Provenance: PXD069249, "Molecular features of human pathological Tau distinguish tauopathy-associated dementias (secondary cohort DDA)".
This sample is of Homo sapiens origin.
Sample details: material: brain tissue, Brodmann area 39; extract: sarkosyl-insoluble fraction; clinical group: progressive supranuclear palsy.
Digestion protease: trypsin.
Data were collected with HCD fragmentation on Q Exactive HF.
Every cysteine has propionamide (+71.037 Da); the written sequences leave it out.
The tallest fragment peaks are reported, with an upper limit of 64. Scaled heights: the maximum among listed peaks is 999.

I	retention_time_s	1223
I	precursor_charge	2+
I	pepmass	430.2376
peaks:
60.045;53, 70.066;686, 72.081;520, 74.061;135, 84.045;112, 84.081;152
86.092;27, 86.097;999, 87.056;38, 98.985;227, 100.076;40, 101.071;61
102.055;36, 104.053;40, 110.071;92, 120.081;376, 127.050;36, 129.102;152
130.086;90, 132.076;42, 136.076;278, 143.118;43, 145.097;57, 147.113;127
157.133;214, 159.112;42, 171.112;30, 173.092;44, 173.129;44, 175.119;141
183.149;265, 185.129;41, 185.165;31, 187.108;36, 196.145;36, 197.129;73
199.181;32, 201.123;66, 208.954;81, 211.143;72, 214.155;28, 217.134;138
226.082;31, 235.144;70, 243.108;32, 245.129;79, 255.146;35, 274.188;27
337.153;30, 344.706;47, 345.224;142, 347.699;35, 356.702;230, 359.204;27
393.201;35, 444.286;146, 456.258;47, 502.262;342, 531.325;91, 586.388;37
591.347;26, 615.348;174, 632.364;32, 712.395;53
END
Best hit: FPIETPR
Match confidence: 85%
Lower-ranked matches: another sequence or form, probability 15%
Backbone bonds with an ion: 4 of 6; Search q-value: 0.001; Source protein: Isoform C of Potassium channel subfamily K member 10 (KCNK10, P57789-3); Position in protein: 3-9; Taxon: Homo sapiens
Annotation:
imm P 70.066
imm T 74.061
imm E-H2O 84.045
imm L/I 86.097
imm E 102.055
imm F 120.081
y(1) 175.119
internal-PI-CO 183.149
internal-PI 211.143
a(2) 217.134
b(2) 245.129
y(2)-NH3 255.146
y(6)-H2O^2+ 347.699
y(6)^2+ 356.702
y(4) 502.262
y(5) 615.348
y(6) 712.395